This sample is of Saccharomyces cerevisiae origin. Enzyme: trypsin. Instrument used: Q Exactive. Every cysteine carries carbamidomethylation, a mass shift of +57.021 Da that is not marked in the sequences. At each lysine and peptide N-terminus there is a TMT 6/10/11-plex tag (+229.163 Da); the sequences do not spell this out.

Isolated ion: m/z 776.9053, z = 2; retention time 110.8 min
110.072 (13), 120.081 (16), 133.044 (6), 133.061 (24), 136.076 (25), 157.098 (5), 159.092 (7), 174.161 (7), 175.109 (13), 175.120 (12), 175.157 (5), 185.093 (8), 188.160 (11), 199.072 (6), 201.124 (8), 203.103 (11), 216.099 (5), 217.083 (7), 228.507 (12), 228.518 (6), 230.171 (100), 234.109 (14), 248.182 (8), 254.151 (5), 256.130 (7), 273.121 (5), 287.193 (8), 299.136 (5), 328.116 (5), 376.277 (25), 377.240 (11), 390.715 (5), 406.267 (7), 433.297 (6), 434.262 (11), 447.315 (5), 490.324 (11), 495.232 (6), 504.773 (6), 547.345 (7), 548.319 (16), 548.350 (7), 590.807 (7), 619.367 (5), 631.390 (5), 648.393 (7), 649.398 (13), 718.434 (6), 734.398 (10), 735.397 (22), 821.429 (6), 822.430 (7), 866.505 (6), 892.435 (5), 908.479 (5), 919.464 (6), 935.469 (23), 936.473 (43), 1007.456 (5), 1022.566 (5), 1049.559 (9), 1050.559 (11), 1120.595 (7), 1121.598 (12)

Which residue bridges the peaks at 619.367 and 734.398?
The gap is 115.031, which matches aspartate (D), residue mass 115.027.

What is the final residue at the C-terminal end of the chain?
N = asparagine.

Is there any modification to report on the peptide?
None to report.

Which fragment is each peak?
120.081 -> immonium F, 133.061 -> y1, 216.099 -> y2-H2O, 217.083 -> y2-NH3, 230.171 -> cleaved tag, 234.109 -> y2, 377.240 -> b1, 490.324 -> b2, 619.367 -> b3, 734.398 -> b4, 821.429 -> b5, 935.469 -> b6

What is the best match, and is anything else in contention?
1) FLEDSNLAVTTN, probability 99%

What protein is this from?
Glucan 1,3-beta-glucosidase I/II (EXG1, P23776), residues 195 to 206.

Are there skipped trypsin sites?
There are none.